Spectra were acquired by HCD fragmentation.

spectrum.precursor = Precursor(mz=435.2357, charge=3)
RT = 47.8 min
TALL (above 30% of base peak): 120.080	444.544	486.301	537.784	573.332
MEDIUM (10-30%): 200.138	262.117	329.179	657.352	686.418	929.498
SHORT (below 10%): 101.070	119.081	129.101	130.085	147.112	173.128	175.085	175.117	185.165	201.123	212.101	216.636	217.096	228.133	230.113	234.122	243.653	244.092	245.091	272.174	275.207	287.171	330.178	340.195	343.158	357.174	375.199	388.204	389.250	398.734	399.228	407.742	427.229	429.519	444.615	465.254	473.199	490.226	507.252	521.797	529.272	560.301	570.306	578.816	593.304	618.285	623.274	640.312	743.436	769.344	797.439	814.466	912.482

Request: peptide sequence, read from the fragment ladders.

The precursor ion at m/z 435.2357 carries charge 3+, so its neutral mass is 1302.685 Da.

Reading the y ions from the C-terminus, with water plus a proton (19.018) as the start:
y1 147.112: +128.094 = K
y2 275.207: +128.095 = K
y3 389.250: +114.043 = N
y4 486.301: +97.051 = P
y5 573.332: +87.031 = S
y6 686.418: +113.086 = L/I
y7 814.466: +128.048 = Q
y8 929.498: +115.032 = D
From: last y ion; to: whole peptide (MH+); difference: 374.19 = residues left unassigned

b series, N-terminal residue first, counted from a proton (1.007):
b2 262.117: +261.110 = a gap (could be F + N, in either order)
b3 375.199: +113.082 = L/I
b4 490.226: +115.027 = D
b5 618.285: +128.059 = Q

These singly charged ions give only part of the sequence: [261.110 Da]LDQLSPNKK. L = Leu or Ile.

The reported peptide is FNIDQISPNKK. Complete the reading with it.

261.110: FN, 261.111 by calculation
Its calculated mass is 1302.693 Da, and the precursor gives 1302.685.

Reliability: high
Annotation:
m/z 101.07: immonium Q
m/z 120.08: immonium F
m/z 129.10: y1-18
m/z 130.09: y1-17
m/z 147.11: y1
m/z 173.13: internal IS-28
m/z 200.14: internal NI-28
m/z 201.12: internal IS
m/z 212.10: internal PN
m/z 228.13: internal NI
m/z 234.12: a2
m/z 243.65: y4(2+)
m/z 244.09: internal DQ
m/z 245.09: b2-17
m/z 262.12: b2
m/z 275.21: y2
m/z 287.17: y5(2+)
m/z 329.18: internal QIS
m/z 340.20: internal PNK
m/z 343.16: internal NID
m/z 357.17: internal IDQ
m/z 375.20: b3
m/z 389.25: y3
m/z 398.73: y7-18(2+)
m/z 399.23: y7-17(2+)
m/z 407.74: y7(2+)
m/z 427.23: internal SPNK
m/z 465.25: y8(2+)
m/z 473.20: b4-17
m/z 486.30: y4
m/z 490.23: b4
m/z 521.80: y9(2+)
m/z 570.31: y10-17(2+)
m/z 573.33: y5
m/z 578.82: y10(2+)
m/z 618.29: b5
m/z 686.42: y6
m/z 797.44: y7-17
m/z 814.47: y7
m/z 912.48: y8-17
m/z 929.50: y8